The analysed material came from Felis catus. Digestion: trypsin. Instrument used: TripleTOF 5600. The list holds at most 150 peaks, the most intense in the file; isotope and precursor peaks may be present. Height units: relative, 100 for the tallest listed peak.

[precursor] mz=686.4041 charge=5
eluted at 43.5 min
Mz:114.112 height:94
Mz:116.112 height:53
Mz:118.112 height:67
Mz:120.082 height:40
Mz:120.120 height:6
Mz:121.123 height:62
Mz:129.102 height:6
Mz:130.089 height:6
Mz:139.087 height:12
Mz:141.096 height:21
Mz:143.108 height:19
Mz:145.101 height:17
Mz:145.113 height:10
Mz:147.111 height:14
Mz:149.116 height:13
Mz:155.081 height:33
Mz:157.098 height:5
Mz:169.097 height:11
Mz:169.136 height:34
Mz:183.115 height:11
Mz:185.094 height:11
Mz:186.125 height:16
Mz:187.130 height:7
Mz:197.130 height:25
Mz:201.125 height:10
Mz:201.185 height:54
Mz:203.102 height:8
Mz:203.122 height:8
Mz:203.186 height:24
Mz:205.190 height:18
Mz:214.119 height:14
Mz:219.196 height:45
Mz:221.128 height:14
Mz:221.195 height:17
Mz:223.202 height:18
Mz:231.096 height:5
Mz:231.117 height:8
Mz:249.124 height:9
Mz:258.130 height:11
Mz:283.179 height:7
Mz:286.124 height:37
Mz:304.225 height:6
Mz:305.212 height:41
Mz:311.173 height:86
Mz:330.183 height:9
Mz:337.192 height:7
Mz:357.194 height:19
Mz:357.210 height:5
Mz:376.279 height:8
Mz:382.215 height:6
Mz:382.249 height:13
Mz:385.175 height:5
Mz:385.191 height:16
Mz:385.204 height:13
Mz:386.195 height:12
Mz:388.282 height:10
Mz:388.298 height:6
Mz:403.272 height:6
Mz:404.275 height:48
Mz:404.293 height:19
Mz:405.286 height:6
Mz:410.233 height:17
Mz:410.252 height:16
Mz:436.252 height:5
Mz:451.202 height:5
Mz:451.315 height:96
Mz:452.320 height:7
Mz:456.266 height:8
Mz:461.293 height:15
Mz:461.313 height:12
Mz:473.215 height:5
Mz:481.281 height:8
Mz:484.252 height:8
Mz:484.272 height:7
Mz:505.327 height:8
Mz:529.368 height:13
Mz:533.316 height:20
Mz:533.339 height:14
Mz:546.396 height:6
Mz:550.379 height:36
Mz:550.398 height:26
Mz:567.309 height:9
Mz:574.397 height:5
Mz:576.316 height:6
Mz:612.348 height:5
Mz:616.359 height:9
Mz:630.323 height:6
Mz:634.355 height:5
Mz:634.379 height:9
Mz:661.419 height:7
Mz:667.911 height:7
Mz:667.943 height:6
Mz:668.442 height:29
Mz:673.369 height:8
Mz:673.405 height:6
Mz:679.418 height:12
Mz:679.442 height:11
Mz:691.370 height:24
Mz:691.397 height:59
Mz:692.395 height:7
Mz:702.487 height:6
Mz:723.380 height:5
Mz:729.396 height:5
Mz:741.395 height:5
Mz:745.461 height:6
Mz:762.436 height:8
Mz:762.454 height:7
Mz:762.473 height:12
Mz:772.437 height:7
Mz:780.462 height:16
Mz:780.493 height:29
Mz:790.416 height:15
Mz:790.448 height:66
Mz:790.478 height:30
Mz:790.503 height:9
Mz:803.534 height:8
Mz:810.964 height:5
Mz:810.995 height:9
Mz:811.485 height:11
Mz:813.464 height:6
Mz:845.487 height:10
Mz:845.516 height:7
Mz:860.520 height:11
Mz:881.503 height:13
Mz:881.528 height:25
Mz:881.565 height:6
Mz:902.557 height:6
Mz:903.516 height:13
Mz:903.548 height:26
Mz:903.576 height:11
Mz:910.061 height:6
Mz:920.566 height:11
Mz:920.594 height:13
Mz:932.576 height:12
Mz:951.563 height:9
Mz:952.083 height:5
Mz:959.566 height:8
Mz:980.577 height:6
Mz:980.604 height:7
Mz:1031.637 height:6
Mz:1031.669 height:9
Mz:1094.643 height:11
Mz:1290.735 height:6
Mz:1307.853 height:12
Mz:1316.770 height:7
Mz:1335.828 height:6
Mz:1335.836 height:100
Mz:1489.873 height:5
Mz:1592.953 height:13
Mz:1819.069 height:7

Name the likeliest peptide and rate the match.
[+304.2054]-VETGVLK[+304.2054]PGMVVTFAPVNVTTEVK[+304.2054] 0.99

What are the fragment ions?
m/z 451.315: y1
m/z 550.379: y2
m/z 679.418: y3
m/z 780.462: y4
m/z 881.528: y5
m/z 980.577: y6
m/z 1094.643: y7
m/z 1290.735: y9
m/z 404.275: b1
m/z 533.316: b2
m/z 634.379: b3
m/z 691.397: b4
m/z 790.448: b5
m/z 903.548: b6
m/z 1335.836: b7
m/z 745.461: b9++
m/z 810.995: b10++
m/z 860.520: b11++
m/z 1819.069: b12
m/z 910.061: b12++
m/z 661.419: y3-H2O
m/z 762.473: y4-H2O
m/z 616.359: b3-H2O
m/z 673.369: b4-H2O
m/z 772.437: b5-H2O
m/z 951.563: b13-H2O++
m/z 376.279: a1
m/z 505.327: a2
m/z 330.183: MVV internal
m/z 385.191: PGMV internal
m/z 484.252: PGMVV internal
m/z 305.212: tag ion
m/z 114.112: reporter
m/z 116.112: reporter
m/z 118.112: reporter
m/z 120.120: reporter
m/z 121.123: reporter
m/z 452.320: y1 iso1
m/z 692.395: b4 iso1